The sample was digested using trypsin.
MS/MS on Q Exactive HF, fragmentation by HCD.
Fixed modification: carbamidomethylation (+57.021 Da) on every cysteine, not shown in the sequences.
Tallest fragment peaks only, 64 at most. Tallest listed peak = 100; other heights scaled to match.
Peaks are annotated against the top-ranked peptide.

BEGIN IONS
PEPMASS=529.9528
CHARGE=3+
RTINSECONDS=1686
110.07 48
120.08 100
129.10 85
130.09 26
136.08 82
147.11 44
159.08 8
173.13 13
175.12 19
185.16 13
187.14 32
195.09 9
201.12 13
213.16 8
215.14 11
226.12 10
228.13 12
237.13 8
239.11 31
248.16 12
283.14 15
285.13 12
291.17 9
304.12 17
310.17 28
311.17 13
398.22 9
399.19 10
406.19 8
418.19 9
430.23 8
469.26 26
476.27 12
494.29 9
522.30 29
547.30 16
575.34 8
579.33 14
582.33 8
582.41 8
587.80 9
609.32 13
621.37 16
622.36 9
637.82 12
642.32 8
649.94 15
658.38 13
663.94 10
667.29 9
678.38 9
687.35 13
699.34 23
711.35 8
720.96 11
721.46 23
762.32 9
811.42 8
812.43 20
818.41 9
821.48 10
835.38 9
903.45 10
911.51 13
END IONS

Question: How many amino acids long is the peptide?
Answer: A total of 14 residues.

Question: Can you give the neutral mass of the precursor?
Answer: 1586.837 Da, found by subtracting 1.00728 from the m/z and multiplying the difference by 3.

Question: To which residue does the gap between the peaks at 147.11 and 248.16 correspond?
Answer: Observed difference: 101.05. Matching residue: threonine (T). Residue mass: 101.05.

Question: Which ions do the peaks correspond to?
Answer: 110.07 [Imm-H], 120.08 [Imm-F], 129.10 [y1-H2O], 130.09 [y1-NH3], 147.11 [y1], 248.16 [y2], 285.13 [b2], 398.22 [b3], 469.26 [b4], 476.27 [y4], 575.34 [y5], 582.33 [b5], 687.35 [y6-NH3], 818.41 [y7]

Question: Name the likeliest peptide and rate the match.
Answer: HFIALSTNEVEVTK
Match probability: 99%
Not ruled out: none

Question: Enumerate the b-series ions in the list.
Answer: b2, b3, b4 and b5.

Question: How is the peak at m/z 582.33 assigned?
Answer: The ion observed at m/z 582.33 is b5. It represents the first 5 residues (HFIAL), charge 1+.

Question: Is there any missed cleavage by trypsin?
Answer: Count: 0.